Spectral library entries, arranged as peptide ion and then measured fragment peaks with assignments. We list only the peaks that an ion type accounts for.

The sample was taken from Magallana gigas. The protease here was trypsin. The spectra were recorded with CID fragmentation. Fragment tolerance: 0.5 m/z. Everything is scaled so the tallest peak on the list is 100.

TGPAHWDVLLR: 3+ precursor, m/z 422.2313
[288.3:3] = y2
[369.8:79] = y9^3
[401.4:9] = y3
[402.4:1] = y3 isotope
[470.0:3] = y7^2
[500.4:3] = y4
[505.5:4] = y8^2
[554.0:100] = y9^2
[582.5:26] = y10^2
How sure: almost certain, 99%

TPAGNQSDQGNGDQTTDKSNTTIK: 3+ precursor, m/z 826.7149
[396.2:15] = y7^2
[441.2:11] = b5
[551.3:6] = b6-H2O
[552.2:8] = b6-NH3
[569.2:10] = b6
[618.9:40] = y11^2
[663.4:20] = y6
[664.5:8] = y6 isotope
[727.4:8] = b15-H2O^2
[736.4:10] = b15^2
[754.4:9] = b8-NH3
[761.0:42] = y22^3
[771.3:36] = b8
[772.4:19] = b8 isotope
[781.4:12] = y15-H2O^2
[787.2:26] = b16^2 or y23-H2O^3
[790.6:40] = y15^2
[854.5:42] = y16^2
[881.4:10] = b9-H2O
[899.5:6] = b9
[906.5:11] = y8
[912.2:46] = y17^2
[946.6:18] = y18-H2O^2
[955.6:89] = y18^2
[1007.5:18] = y9
[1008.5:8] = y9 isotope
[1019.6:32] = y19^2
[1059.6:7] = b21^2
[1076.7:42] = y20^2
[1096.2:20] = y21-H2O^2
[1105.1:100] = y21^2
[1108.5:9] = y10
[1131.7:12] = y22-H2O^2
[1140.6:90] = y22^2
[1242.4:22] = b13
[1243.4:16] = b13 isotope
[1687.6:6] = b17
How sure: almost certain, 99%

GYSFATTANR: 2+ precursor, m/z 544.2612
[175.1:3] = y1
[193.0:3] = a2
[289.2:3] = y2
[360.2:5] = y3
[437.1:7] = b4-H2O
[438.2:2] = b4-H2O isotope
[461.3:8] = y4
[462.2:2] = y4 isotope
[508.3:6] = b5-H2O
[509.2:8] = b5-NH3
[510.3:2] = b5-NH3 isotope
[526.4:35] = b5
[527.2:7] = b5 isotope
[535.4:100] = precursor-H2O^2
[562.2:16] = y5
[563.3:3] = y5 isotope
[609.2:3] = b6-H2O
[627.2:5] = b6
[633.3:13] = y6
[634.3:3] = y6 isotope
[728.3:3] = b7
[729.3:1] = b7 isotope
[780.4:6] = y7
[799.4:2] = b8
[867.4:9] = y8
[868.3:3] = y8 isotope
How sure: almost certain, 99%

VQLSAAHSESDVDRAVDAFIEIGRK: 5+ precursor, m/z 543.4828
[228.2:29] = b2
[530.5:27] = y14^3
[594.3:100] = b17^3
[618.2:59] = b18^3
[670.5:14] = b13^2
How sure: almost certain, 99%

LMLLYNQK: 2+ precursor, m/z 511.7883
[217.2:22] = a2
[245.2:29] = b2
[358.3:19] = b3
[443.4:10] = a4
[471.4:16] = b4
[472.4:4] = b4 isotope
[503.0:32] = precursor-H2O^2
[552.3:46] = y4
[553.3:7] = y4 isotope
[634.4:11] = b5
[635.5:6] = b5 isotope
[665.4:37] = y5
[666.4:10] = y5 isotope
[748.4:4] = b6
[761.5:5] = y6-NH3
[778.5:100] = y6
[779.5:23] = y6 isotope
How sure: almost certain, 99%

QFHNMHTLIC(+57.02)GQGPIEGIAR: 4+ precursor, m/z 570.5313
[359.3:4] = y3
[378.4:29] = y7^2
[406.9:31] = y8^2
[416.3:34] = y4
[417.3:9] = y4 isotope
[541.3:12] = b14^3 or y15^3
[545.3:29] = y5
[546.4:10] = y5 isotope
[561.9:100] = b9^2
[622.1:58] = b16^3
[734.5:39] = b12^2
[743.4:17] = y14^2
[763.0:52] = b13^2
[812.4:8] = y8
[813.4:4] = y8 isotope
[868.1:13] = b15^2 or y16-H2O^2
How sure: highly likely, 90%